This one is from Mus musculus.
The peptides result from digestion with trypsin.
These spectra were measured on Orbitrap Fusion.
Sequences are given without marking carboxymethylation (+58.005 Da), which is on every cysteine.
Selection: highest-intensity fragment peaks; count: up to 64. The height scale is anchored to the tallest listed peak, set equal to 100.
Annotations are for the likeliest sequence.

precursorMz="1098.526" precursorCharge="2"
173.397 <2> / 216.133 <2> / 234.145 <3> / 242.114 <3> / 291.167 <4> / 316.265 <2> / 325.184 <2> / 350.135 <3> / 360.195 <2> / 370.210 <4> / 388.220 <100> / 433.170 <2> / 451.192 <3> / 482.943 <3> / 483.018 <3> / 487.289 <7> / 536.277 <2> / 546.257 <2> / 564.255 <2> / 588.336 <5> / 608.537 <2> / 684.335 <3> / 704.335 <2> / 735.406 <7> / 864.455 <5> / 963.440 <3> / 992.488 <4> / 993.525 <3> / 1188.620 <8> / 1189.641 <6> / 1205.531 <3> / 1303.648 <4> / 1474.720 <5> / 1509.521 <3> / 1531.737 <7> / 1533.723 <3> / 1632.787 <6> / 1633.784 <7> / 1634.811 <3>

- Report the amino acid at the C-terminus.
  Lysine, symbol K.

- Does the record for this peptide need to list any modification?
  Reportable modification: yes; formylation on S10.

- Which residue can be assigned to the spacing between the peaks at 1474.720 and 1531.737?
  It works out to 57.017, which fits glycine (G) (residue mass 57.021).

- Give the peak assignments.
  216.133	y(2)-H2O
234.145	y(2)
242.114	PGS internal
291.167	y(3)
350.135	YGE internal
360.195	b(3)-H2O
370.210	y(4)-H2O
388.220	y(4)
487.289	y(5)
546.257	b(5)-H2O
588.336	y(6)
735.406	y(7)
864.455	y(8)
1188.620	y(11)
1303.648	y(12)
1474.720	y(14)
1531.737	y(15)
1632.787	y(16)
1633.784	y(16) isotope

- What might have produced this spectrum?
  ITYGETGGNS(+27.99)PVQEFTVPGSK
P(correct): 0.90
Alternatives: none close

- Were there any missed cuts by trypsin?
  Count: 0.

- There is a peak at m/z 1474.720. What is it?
  m/z 1474.720 is labelled y(14), which refers to the last 14 residues (GNSPVQEFTVPGSK), charge 1+.

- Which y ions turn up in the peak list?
  y2, y3, y4, y5, y6, y7, y8, y11, y12, y14, y15 and y16.